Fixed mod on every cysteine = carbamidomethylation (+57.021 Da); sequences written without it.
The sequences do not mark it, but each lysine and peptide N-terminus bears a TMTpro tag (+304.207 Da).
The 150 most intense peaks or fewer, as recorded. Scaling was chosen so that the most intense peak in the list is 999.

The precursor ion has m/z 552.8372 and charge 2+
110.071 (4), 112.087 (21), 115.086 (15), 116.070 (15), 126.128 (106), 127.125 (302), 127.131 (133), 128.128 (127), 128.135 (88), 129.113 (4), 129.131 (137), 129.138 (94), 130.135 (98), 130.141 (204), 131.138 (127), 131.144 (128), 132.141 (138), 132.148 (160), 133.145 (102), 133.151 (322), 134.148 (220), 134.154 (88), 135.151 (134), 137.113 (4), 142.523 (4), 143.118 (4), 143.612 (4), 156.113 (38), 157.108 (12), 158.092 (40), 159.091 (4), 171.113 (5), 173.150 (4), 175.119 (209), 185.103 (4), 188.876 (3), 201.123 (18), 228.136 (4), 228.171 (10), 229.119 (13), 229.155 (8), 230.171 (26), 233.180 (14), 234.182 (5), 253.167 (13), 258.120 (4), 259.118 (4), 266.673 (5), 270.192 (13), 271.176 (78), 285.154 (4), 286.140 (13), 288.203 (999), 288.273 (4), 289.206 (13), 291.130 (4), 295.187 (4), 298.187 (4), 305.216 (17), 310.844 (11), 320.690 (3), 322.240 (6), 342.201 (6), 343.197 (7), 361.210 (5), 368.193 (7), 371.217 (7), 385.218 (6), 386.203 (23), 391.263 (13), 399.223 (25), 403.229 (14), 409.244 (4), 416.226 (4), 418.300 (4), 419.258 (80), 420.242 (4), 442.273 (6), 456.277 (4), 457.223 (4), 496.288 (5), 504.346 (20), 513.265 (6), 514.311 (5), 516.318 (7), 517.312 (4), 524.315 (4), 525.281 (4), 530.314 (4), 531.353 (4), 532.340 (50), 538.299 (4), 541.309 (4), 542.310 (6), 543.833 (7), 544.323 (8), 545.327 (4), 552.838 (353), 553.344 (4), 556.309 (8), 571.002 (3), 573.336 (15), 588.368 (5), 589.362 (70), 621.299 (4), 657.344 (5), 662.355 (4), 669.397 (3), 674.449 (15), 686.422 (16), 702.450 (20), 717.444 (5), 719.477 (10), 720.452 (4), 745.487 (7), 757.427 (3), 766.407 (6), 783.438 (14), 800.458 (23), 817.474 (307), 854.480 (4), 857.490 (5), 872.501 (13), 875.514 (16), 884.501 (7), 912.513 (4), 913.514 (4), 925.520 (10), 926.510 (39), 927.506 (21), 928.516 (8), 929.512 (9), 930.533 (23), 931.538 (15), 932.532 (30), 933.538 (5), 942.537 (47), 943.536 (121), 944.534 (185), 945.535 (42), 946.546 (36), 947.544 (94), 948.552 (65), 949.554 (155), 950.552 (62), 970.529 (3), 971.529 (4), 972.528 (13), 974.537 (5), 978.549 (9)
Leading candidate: NLGLDLR, 99%
Calculated monoisotopic mass: 1103.6623 Da; Error: -2.3 ppm; Matched intensity: 78%; Bonds covered: 6 of 6; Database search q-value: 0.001
Ion assignments: 175.119 [y1], 288.203 [y2], 403.229 [y3], 516.318 [y4], 573.336 [y5], 686.422 [y6], 419.258 [b1], 532.340 [b2], 589.362 [b3], 702.450 [b4], 817.474 [b5], 157.108 [y1-H2O], 158.092 [y1-NH3], 270.192 [y2-H2O], 271.176 [y2-NH3], 385.218 [y3-H2O], 386.203 [y3-NH3], 556.309 [y5-NH3], 669.397 [y6-NH3], 391.263 [a1], 504.346 [a2], 674.449 [a4], 543.833 [p-H2O++], 544.323 [p-NH3++], 552.838 [p++], 143.118 [internal-LG-CO], 171.113 [internal-LG], 201.123 [internal-LD-CO], 229.119 [internal-LD], 286.140 [internal-GLD], 342.201 [internal-LDL], 399.223 [internal-LGLD], 112.087 [R-NH3 immonium], 129.113 [R immonium], 305.216 [intact tag], 126.128 [reporter ion], 127.125 [reporter ion], 127.131 [reporter ion], 128.128 [reporter ion], 128.135 [reporter ion], 129.131 [reporter ion], 129.138 [reporter ion], 130.135 [reporter ion], 130.141 [reporter ion], 131.138 [reporter ion], 131.144 [reporter ion], 132.141 [reporter ion], 132.148 [reporter ion], 133.145 [reporter ion], 133.151 [reporter ion], 134.148 [reporter ion], 134.154 [reporter ion], 135.151 [reporter ion], 289.206 [y2 13C], 553.344 [p++ 13C]

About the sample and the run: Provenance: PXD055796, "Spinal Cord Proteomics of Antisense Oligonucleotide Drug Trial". Taxonomy: Homo sapiens. Experimental condition: run type: fraction series; material: spinal cord tissue; extract: high-pH reversed-phase peptide fraction; fraction: 87. Protein digestion was performed with trypsin. Acquired on Orbitrap Astral with HCD.